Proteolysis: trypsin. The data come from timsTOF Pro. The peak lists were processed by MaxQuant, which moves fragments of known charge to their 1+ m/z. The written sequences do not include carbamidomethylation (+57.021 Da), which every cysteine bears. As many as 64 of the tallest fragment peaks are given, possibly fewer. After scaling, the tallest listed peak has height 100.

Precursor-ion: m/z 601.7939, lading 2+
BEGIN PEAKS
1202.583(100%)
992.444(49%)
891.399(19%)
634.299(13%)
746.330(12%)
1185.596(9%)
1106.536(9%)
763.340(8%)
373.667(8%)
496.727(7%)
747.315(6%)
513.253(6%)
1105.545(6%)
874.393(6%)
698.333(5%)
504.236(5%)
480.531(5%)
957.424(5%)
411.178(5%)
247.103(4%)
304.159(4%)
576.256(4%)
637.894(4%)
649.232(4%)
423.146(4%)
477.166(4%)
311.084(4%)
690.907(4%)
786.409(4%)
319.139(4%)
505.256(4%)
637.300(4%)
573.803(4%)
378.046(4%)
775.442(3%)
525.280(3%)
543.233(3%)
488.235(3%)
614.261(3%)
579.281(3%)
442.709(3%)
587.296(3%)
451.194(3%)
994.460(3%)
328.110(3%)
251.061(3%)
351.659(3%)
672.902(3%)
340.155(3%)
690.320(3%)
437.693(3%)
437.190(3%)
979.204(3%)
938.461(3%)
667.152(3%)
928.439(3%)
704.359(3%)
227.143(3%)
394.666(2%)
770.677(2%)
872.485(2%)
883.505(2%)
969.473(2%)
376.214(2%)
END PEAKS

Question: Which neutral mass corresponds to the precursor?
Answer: Computed: 1201.573 Da. Method: (m/z − 1.00728) × 2.

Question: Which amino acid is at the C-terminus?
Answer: R, that is, arginine.

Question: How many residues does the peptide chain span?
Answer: 10 amino acid residues.

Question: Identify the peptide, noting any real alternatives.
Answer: PLTQEEMAQR, 99%

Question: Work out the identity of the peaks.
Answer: y7-H2O^2+ = 437.190, y7-NH3^2+ = 437.693, y4-NH3 = 488.235, y8^2+ = 496.727, y4 = 505.256, y5 = 634.299, b6 = 698.333, y6 = 763.340, y7 = 891.399, y8 = 992.444, y9 = 1105.545, p = 1202.583

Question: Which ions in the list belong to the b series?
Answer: b6.

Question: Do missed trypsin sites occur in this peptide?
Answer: No.

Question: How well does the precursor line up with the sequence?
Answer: The mass error is -2.4 ppm, as the calculated m/z is 601.7953.